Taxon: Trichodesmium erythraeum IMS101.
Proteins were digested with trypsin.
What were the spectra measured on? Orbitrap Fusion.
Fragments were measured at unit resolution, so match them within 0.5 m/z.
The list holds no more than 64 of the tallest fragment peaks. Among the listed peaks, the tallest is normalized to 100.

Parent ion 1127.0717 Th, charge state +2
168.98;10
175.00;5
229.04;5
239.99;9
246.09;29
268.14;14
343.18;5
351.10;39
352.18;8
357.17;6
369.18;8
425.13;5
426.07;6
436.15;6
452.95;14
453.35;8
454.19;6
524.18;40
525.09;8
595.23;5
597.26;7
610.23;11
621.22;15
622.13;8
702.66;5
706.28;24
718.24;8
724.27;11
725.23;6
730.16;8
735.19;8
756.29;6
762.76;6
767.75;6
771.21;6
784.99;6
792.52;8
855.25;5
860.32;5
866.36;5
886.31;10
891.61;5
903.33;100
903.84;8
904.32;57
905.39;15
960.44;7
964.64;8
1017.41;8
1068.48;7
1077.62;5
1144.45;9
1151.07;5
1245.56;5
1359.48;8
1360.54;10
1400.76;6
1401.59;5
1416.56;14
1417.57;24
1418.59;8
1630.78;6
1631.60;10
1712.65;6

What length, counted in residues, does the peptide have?
Length: 21 residues.

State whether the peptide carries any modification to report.
Yes, the peptide bears cyclisation to pyroglutamate on the N-terminus.

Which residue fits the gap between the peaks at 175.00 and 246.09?
The gap comes to 71.09. The residue that fits is alanine (A), residue mass 71.04.

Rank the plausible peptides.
{"(-17.03)-QLMPAVTIGNTQIPANPYDAR": "high, 99%"}

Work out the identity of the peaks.
y8	903.33
y4 or b5	524.18
y2	246.09
b7-H2O	706.28
y5	621.22
y13	1416.56
b4	452.95
b7	724.27
y8-NH3	886.31
y10	1144.45
y6-NH3	718.24
y6	735.19
y12	1359.48
y5 13C	622.13
y14-H2O²⁺	756.29
b7 13C	725.23
b4-NH3	436.15
y15	1630.78
y1	175.00
a4	425.13
a9	866.36
a6	595.23
y3-H2O	343.18
y11	1245.56
y2-NH3	229.04

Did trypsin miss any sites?
None were missed.

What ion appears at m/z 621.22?
The ion observed at m/z 621.22 is y5. It represents the last 5 residues (PYDAR), charge 1+.